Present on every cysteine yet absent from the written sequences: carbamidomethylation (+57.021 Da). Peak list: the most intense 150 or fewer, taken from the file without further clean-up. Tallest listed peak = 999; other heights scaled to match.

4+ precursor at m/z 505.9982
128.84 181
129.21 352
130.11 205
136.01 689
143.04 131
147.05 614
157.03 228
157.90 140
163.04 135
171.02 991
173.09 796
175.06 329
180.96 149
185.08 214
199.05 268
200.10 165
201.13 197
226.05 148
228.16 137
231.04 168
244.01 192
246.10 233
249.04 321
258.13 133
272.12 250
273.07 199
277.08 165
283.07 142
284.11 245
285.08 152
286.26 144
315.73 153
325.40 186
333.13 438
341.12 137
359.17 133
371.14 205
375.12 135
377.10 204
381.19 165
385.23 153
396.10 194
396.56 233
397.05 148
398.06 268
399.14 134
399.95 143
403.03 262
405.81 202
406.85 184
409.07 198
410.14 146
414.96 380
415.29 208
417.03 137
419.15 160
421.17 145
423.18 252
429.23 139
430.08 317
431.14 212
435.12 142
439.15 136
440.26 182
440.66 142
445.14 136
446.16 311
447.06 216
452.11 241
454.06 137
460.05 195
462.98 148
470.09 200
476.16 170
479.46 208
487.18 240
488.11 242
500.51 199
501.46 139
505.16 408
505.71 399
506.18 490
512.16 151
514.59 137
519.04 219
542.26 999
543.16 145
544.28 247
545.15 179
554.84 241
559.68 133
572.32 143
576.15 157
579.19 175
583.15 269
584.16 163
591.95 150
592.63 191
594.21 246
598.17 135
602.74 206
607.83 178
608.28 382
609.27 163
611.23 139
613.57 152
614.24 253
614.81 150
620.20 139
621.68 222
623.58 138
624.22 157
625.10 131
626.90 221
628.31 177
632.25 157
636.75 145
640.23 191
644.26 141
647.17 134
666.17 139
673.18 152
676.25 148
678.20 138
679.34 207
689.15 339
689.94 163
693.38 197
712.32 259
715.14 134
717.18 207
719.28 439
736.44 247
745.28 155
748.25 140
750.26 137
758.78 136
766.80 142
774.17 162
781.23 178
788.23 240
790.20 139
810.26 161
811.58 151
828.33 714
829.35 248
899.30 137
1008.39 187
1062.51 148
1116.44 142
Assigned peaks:
ion	m/z
y(1)	147.05
y(8)^2	414.96
b(4)	435.12
y(4)	446.16
y(15)^2	736.44
y(8)	828.33
Assignment: DFTADVETSAVGDLGPEGLK
How sure: 0.90
Calculated mass: 2019.9637 Da
Precursor error: +0.0 ppm
Share of listed intensity explained: 7%
Species: Trichodesmium erythraeum
Precursor neutral mass: 2019.964 Da

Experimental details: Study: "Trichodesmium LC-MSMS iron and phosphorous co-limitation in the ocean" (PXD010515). Taxonomy: Trichodesmium erythraeum IMS101. Proteins were subjected to digestion with trypsin. These spectra were measured on Orbitrap Fusion. MS2 resolution: low (0.5 m/z tolerance).